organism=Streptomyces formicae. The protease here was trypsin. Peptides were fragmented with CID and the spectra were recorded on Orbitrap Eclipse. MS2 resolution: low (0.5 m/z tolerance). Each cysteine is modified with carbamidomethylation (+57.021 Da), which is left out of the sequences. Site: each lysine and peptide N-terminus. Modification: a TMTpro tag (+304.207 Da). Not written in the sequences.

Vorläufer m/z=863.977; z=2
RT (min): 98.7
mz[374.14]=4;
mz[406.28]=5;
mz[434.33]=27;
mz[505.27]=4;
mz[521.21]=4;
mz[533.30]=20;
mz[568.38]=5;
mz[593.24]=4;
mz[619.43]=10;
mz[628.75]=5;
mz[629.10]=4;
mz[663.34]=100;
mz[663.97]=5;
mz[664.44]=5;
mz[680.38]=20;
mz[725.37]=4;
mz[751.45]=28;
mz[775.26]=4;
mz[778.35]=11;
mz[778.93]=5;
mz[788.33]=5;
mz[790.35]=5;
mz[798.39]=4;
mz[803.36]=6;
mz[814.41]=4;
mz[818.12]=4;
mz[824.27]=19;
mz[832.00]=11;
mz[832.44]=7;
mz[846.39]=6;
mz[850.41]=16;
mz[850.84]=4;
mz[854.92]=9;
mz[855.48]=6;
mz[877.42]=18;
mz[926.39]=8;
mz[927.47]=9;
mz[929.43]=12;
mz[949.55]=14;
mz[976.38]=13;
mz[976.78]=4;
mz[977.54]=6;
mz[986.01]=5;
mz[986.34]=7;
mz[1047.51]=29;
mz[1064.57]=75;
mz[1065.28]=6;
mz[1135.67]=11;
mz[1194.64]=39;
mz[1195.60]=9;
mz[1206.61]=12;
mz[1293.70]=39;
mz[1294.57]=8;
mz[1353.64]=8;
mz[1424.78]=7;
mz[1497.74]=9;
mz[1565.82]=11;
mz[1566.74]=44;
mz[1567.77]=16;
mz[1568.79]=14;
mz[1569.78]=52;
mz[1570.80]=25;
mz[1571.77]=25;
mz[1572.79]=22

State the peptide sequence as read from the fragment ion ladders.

In neutral form, the 2+ precursor at m/z 863.977 has a mass of 1725.939 Da.

The y ions, taken from the C-terminus, build up from water plus a proton (19.018):
y(n) 374.14: +355.12 = residues not identified by this step
y(n) 521.21: +147.07 = F
y(n) 663.34: +142.13 = possibly A + A
y(n) 778.35: +115.01 = D
y(n) 877.42: +99.07 = V
y(n) 976.38: +98.96 = V
y(n) 1047.51: +71.13 = A
y(n) 1194.64: +147.13 = F
y(n) 1293.70: +99.06 = V
From the final y ion to the full peptide (MH+): 433.25 = E with the terminal +304.21

b series, N-terminal end first, starting from the mass of a proton (1.007):
b1 434.33: +433.32 = E with the terminal +304.21
b2 533.30: +98.97 = V
b3 680.38: +147.08 = F
b4 751.45: +71.07 = A
b5 850.41: +98.96 = V
b6 949.55: +99.14 = V
b7 1064.57: +115.02 = D
b8 1135.67: +71.10 = A
b9 1206.61: +70.94 = A
b10 1353.64: +147.03 = F
b11 1424.78: +71.14 = A
The whole peptide (MH+ - H2O) lies 284.16 above the last b ion, matching a gap that may be F + H, or H + M(+15.99), or Q + R (this step gives no order)

Reading, N- to C-terminus: EVFAVVDAAFA[284.16 Da] (unresolved stretches are given as masses).

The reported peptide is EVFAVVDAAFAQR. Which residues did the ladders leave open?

Gap 284.16 -> QR (284.160)
Total: 1725.937 Da calculated, 1725.939 Da from the precursor.

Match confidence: confident
Labelled peaks: 663.34 y6, 1064.57 b7, 1293.70 y12, 1194.64 y11, 1047.51 y10, 751.45 b4, 434.33 b1, 533.30 b2, 680.38 b3, 877.42 y8, 850.41 b5, 949.55 b6, 976.38 y9, 1206.61 b9, 1135.67 b8, 778.35 y7, 1195.60 y11 isotope, 854.92 p-H2O++, 1353.64 b10, 1294.57 y12 isotope, 832.44 b5-H2O, 1424.78 b11, 406.28 a1, 374.14 y3, 505.27 a2, 521.21 y4